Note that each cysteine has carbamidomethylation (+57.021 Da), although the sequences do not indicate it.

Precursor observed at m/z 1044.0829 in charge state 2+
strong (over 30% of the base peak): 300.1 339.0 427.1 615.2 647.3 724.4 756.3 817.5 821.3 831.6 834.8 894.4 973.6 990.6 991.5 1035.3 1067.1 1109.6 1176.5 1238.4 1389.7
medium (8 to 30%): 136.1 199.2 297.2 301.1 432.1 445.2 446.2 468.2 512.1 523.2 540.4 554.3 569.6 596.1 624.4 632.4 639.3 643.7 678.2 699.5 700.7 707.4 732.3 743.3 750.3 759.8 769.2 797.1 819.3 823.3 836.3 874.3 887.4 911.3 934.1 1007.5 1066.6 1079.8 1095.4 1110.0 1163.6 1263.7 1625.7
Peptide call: SVLLVADGINDPHNLGAIIR
Confidence: high, 90%
Other contenders: nothing close
Modifications: none; Formula: C92H155N27O28; Mass error: -1.1 ppm; Matched intensity: 20%; Bonds covered: 5 of 19; Observed mass: 2086.151 Da; Residues whose order the peaks leave open: S1-L3, L4-V5, A6-D7, G8-D11, P12-H13, N14-R20
Peak annotations: 756.3 y7 | 990.6 y9 | 1389.7 y13 | 894.4 y17++ | 300.1 b3 | 512.1 b5 | 624.4 y6-H2O | 1176.5 b12-H2O | 1035.3 prec-H2O++

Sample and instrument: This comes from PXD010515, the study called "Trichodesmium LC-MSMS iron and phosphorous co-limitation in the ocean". The sample was sourced from Trichodesmium erythraeum IMS101. Sample details: strain: IMS101. Proteolysis: trypsin. The instrument was Orbitrap Fusion. The fragment scans are low resolution (about ±0.5 m/z).